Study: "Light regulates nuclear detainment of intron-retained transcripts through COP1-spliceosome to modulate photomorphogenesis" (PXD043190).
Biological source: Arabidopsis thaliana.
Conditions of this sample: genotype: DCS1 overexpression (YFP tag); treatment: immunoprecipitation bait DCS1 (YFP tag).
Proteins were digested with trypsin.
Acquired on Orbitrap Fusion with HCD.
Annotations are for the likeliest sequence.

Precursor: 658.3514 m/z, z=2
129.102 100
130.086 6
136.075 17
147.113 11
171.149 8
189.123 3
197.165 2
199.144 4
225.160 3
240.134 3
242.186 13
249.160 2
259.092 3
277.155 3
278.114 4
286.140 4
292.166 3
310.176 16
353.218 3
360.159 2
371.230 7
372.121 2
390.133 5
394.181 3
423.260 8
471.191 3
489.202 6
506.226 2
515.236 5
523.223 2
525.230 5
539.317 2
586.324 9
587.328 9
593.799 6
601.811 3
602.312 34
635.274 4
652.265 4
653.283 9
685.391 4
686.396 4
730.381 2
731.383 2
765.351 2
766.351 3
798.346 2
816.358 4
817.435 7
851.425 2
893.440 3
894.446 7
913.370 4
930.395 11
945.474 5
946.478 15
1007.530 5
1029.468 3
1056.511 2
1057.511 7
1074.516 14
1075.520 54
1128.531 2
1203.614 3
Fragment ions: 147.11 -> y1 +K, 310.18 -> y2 +Y, 423.26 -> y3 +L, 586.32 -> y4 +Y, 685.39 -> y5 +V, 945.47 -> y7 +EM, 1074.52 -> y8 +E, 601.81 -> y9^2 +K, 242.19 -> b2 +LK, 371.23 -> b3 +E, 730.38 -> b6 +EMV, 893.44 -> b7 +Y, 129.10 -> y1-18, 130.09 -> y1-17, 292.17 -> y2-18, 1056.51 -> y8-18, 225.16 -> b2-17, 353.22 -> b3-18, 360.16 -> internal EMV, 372.12 -> internal EEM-18, 390.13 -> internal EEM, 394.18 -> internal MVY, 489.20 -> internal EEMV, 523.22 -> internal EMVY, 136.08 -> imm. Y
Likeliest peptide: LKEEMVYLYK
Confidence in the match: almost certain
Cleavages seen: 8 of 9
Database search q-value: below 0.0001
Measured neutral mass: 1314.688 Da